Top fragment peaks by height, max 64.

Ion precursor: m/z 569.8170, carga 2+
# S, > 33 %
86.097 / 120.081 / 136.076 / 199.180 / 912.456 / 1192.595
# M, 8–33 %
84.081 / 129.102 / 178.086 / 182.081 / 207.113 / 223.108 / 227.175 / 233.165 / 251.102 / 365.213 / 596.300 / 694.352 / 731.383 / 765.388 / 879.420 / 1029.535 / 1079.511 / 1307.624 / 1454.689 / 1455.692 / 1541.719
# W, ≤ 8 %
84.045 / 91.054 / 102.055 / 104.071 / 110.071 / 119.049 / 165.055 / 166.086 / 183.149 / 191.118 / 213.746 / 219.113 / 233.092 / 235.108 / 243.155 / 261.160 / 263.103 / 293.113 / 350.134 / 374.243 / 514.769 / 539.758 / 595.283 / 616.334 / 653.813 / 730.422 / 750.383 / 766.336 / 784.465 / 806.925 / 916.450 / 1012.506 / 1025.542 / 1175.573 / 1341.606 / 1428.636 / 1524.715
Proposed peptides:
1. IIFAVRQEY | almost certain, 99%
PTMs: none; Molecular formula: C54H83N13O14; Theoretical neutral mass: 1137.6182 Da; Matched intensity: 60%; Protein: Molybdopterin synthase sulfur carrier subunit (MOCS2, O96033); Protein positions: 55-63; Precursor neutral mass: 1137.619 Da
Marked peaks:
86.097  imm(L/I)
199.180  a2
912.456  y7
136.076  imm(Y)
120.081  imm(F)
227.175  b2
233.165  internal IF-CO
765.388  y6
694.352  y5
182.081  y1
261.160  internal IF
595.283  y4
219.113  internal FA
1025.542  y8
374.243  b3
191.118  internal FA-CO
84.045  imm(E-H2O)
293.113  y2-H2O
102.055  imm(E)

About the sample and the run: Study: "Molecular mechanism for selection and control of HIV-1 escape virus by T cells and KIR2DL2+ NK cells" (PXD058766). Species in the dataset: Homo sapiens and Human immunodeficiency virus 1. Experimental condition: strain: CD4.221-C*12:02; material: B lymphoblastoid cells; treatment: HIV-1 NL4-3 PolV472A infection; genotype: virus Pol V472A mutant; time: 3 days post infection; extract: HLA class I peptides (W6/32 immunoprecipitation); fraction: odd fraction pool. Was there a digestion step? No, the peptides were measured without protease treatment. Measurements were performed with Q Exactive HF as the instrument.